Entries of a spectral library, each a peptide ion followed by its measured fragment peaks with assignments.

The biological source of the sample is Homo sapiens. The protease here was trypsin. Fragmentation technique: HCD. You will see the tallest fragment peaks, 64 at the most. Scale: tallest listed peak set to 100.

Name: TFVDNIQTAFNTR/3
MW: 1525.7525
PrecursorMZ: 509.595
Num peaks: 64
101.072 25 Q immonium
102.056 6
110.072 7
120.082 51 F immonium
129.067 6
129.103 7
133.128 4
136.077 24
137.117 5
145.098 6
158.095 4 y_1-NH3
175.120 12 y_1
176.108 5
177.104 4
187.145 8
199.182 7
200.141 9 internal NI-CO
201.125 5
212.104 5
215.104 6 internal VD
219.150 6
221.130 100 a_2
227.176 4
228.136 4 internal NI
230.079 16 internal DN
242.151 4 internal IQ
249.125 36 b_2
259.143 4 y_2-NH3
262.120 4 internal FN
276.168 8 y_2
329.148 24 internal VDN
343.162 4 internal DNI
348.195 7 b_3
373.187 8 y_3-NH3
390.212 19 y_3
410.211 8 y_7-H2O++
414.238 6 internal IQTA
442.231 5 internal VDNI
463.224 7 b_4
504.242 6
520.256 6 y_4-NH3
532.246 4
537.282 59 y_4
559.252 5 b_5-H2O
560.240 7 b_5-NH3
573.272 6
577.264 20 b_5
608.319 41 y_5
617.329 8
629.311 4
662.352 5 a_6
665.343 5
673.321 5 b_6-NH3
690.351 10 b_6
709.368 82 y_6
732.409 4
742.403 5
768.394 4
768.890 5
772.396 4
802.391 12
819.417 26 y_7-H2O
820.407 25 y_7-NH3
837.427 25 y_7
Conf.: 99%